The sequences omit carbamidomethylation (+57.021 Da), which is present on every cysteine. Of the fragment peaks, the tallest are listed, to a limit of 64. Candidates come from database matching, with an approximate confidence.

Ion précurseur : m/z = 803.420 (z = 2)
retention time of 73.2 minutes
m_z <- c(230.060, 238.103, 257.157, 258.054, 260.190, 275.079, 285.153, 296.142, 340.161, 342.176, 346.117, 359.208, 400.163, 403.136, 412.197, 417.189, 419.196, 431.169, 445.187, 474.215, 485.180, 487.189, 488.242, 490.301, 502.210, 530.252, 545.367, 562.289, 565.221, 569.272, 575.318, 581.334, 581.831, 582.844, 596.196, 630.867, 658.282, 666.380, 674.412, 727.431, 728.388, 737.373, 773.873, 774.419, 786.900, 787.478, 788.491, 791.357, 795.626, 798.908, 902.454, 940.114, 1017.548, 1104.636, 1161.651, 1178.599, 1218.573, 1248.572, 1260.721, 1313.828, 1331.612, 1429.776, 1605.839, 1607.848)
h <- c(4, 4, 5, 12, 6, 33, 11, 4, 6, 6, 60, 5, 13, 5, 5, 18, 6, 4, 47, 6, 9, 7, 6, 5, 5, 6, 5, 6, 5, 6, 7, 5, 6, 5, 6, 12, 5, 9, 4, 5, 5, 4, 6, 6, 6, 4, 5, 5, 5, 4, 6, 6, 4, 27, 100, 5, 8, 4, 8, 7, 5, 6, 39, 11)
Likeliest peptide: CNAVGPGYIETALLK, 0.99
Elemental formula: C71H116N18O22S | Explained intensity: 62% | Cleavages seen: 7 of 14 | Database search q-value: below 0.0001
Fragment matches:
| m/z | ion |
|---|---|
| 258.054 | b2-NH3 |
| 275.079 | b2 |
| 342.176 | int(NAVG) |
| 346.117 | b3 |
| 417.189 | a4 |
| 445.187 | b4 |
| 474.215 | a5 |
| 485.180 | b5-NH3 |
| 502.210 | b5 |
| 545.367 | y5 |
| 581.334 | y11 2+ |
| 581.831 | y11 2+ isotope |
| 630.867 | y12 2+ |
| 666.380 | y13 2+ |
| 674.412 | y6 |
| 787.478 | y7 |
| 1104.636 | y10 |
| 1161.651 | y11 |
| 1260.721 | y12 |
| 1605.839 | parent |

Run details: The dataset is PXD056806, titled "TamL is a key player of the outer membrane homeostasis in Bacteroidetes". The sample under study is from Flavobacterium johnsoniae. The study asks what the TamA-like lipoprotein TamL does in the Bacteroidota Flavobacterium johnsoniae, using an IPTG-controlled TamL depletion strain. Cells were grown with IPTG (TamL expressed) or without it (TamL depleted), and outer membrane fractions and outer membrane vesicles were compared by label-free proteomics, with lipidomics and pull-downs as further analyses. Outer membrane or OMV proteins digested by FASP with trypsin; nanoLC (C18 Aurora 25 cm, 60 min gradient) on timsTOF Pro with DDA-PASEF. Recorded for this sample: medium: CYE medium. Peptides were produced with trypsin as the protease. The data come from timsTOF Pro.